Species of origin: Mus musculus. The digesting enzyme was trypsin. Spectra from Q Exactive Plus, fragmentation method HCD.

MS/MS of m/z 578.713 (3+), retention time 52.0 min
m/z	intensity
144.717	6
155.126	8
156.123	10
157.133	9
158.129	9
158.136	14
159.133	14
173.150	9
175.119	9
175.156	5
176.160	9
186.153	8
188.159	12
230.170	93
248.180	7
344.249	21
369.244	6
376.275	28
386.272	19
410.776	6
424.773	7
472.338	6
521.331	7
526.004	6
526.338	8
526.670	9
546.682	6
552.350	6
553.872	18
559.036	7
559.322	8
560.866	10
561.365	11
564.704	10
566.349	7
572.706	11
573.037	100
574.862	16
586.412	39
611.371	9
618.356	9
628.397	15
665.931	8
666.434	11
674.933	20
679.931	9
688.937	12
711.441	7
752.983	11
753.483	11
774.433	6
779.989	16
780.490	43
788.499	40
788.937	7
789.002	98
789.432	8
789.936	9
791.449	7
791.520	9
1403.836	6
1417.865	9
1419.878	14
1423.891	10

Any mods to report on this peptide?
Yes, a TMT 6/10/11-plex tag on the N-terminus, a TMT 6/10/11-plex tag on K5 and a TMT 6/10/11-plex tag on K8.

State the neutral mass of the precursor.
Result 1733.117 Da; calc: (m/z − 1.00728) × 3.

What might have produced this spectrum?
[+229.1629]-RLEYK[+229.1629]PIK[+229.1629] (confidence 0.99)

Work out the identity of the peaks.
[(230.170, "intact tag"), (376.275, "y(1)"), (386.272, "b(1)"), (472.338, "y(4)^2"), (553.872, "y(5)^2"), (566.349, "b(5)-NH3^2"), (572.706, "precursor-H2O^3"), (573.037, "precursor-NH3^3"), (574.862, "b(5)^2"), (586.412, "y(3)"), (611.371, "b(3)-NH3"), (628.397, "b(3)"), (665.931, "y(7)-H2O^2"), (666.434, "y(7)-H2O^2 M+1"), (674.933, "y(7)^2"), (679.931, "b(7)^2"), (774.433, "b(4)-NH3")]

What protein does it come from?
Pyruvate carboxylase, mitochondrial (Pc, Q05920), residues 31 to 38; the same sequence is also encoded elsewhere (other genes: 1).

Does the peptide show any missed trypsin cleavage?
n = 1; after R1.

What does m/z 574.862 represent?
The signal at m/z 574.862 is annotated b(5)^2: the first 5 residues (RLEYK), charge 2+.

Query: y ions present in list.
y1, y3, y4, y5 and y7.